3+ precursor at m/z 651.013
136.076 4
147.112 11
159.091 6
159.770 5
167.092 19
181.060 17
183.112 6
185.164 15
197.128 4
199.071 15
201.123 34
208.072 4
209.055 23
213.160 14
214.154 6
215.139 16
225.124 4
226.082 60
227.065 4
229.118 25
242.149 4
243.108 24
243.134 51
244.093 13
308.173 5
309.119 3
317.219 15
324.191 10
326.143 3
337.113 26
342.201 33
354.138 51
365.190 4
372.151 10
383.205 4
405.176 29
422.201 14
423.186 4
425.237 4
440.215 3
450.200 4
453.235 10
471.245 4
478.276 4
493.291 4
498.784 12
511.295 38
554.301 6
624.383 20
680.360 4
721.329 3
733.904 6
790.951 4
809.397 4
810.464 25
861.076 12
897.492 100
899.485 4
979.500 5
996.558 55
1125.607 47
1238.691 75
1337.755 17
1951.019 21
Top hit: ENQLEVLEVSWLH[Carbamidomethyl]GLK
Chance of being right: 75%
Labelled peaks: 897.49 (y7), 1238.69 (y10), 226.08 (b2-H2O), 996.56 (y8), 354.14 (b3-H2O), 243.13 (int LE), 1125.61 (y9), 511.30 (y4), 201.12 (int EV-CO), 342.20 (int LEV), 810.46 (y6), 229.12 (int EV), 243.11 (int NQ), 1951.02 (p), 624.38 (y5), 1337.76 (y11), 215.14 (int LE-CO), 317.22 (y3), 185.16 (int VL-CO), 213.16 (int VL), 244.09 (b2), 498.78 (y8++), 147.11 (y1), 372.15 (b3), 324.19 (int LEV-H2O), 214.15 (int QL-CO), 159.09 (immonium W), 554.30 (y9-H2O++), 733.90 (y12++), 308.17 (int LH[Carbamidomethyl]), 365.19 (int LH[Carbamidomethyl]G), 809.40 (b7-NH3), 478.28 (int LH[Carbamidomethyl]GL), 225.12 (int LE-H2O), 471.25 (int EVLE), 227.07 (b2-NH3), 242.15 (int QL), 493.29 (y4-H2O)

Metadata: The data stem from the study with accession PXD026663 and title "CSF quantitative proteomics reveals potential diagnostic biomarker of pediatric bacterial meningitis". Sample from Homo sapiens. Digested with trypsin. Data acquired on Q Exactive. Where isotope peaks gave a fragment's charge, it was converted to its singly charged m/z.